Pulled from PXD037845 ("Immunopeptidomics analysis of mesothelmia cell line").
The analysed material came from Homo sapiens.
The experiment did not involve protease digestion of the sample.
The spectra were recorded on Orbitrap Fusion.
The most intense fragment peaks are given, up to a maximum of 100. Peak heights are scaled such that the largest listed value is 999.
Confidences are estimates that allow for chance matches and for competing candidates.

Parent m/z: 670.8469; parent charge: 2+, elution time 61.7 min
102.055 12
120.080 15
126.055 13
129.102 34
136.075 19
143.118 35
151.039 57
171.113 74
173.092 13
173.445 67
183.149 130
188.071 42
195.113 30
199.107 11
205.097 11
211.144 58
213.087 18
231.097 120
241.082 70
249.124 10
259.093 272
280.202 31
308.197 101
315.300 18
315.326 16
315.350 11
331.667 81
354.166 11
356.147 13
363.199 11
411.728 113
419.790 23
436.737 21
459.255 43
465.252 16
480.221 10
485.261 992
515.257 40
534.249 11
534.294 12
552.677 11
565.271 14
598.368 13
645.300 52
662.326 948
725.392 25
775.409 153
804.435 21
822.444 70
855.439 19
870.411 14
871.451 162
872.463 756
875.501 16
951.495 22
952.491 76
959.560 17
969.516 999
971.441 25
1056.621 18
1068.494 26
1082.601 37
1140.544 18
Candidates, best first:
  EEIPPIPENRF (0.99)
Modifications: none
Elemental formula: C61H93N15O19
Theoretical neutral mass: 1339.6772 Da
Matched intensity: 80%
Organism: Homo sapiens
Precursor neutral mass: 1339.679 Da
Order not fixed by the main ion series: E8-F11
Annotated peaks: 102.06 [a_1]; 120.08 [imm. F]; 183.15 [internal-IP-CO]; 195.11 [internal-PP]; 211.14 [internal-IP]; 231.10 [a_2]; 241.08 [b_2-H2O]; 259.09 [b_2]; 308.20 [internal-IPP]; 331.67 [y_5(2+)]; 354.17 [b_3-H2O]; 436.74 [y_7(2+)]; 485.26 [y_8(2+)]; 534.29 [internal-PPIPE]; 565.27 [y_4]; 645.30 [y_5-NH3]; 662.33 [y_5]; 775.41 [y_6]; 855.44 [y_7-NH3]; 872.46 [y_7]; 952.49 [y_8-NH3]; 969.52 [y_8]; 1082.60 [y_9]